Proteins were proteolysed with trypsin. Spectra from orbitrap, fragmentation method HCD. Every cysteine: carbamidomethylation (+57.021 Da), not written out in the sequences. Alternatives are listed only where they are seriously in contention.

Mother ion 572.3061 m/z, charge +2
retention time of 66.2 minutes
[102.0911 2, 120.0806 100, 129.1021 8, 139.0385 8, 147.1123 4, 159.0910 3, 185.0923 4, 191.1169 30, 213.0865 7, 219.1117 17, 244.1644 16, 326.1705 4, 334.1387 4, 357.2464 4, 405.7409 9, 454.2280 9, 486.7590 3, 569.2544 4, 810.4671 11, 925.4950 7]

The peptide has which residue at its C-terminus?
Residue: lysine (K).

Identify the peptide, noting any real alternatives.
FADPDLQLPK (99%)

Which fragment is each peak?
ion	m/z
y1	147.11
y2	244.16
y3	357.25
y7	810.47
y7++	405.74
y8	925.50
b2	219.11
b3	334.14
y1-H2O	129.10
a2	191.12
int DP-CO	185.09
int DP	213.09
int PDL	326.17
int PDLQ	454.23
imm(F)	120.08

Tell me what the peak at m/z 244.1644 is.
m/z 244.1644 is assigned as y2, that is, the last 2 residues (PK), charge 1+.

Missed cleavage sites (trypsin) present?
Count: 0.

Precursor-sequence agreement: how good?
The expected m/z is 572.3059, making the error +0.4 ppm.

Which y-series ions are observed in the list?
y1, y2, y3, y7 and y8.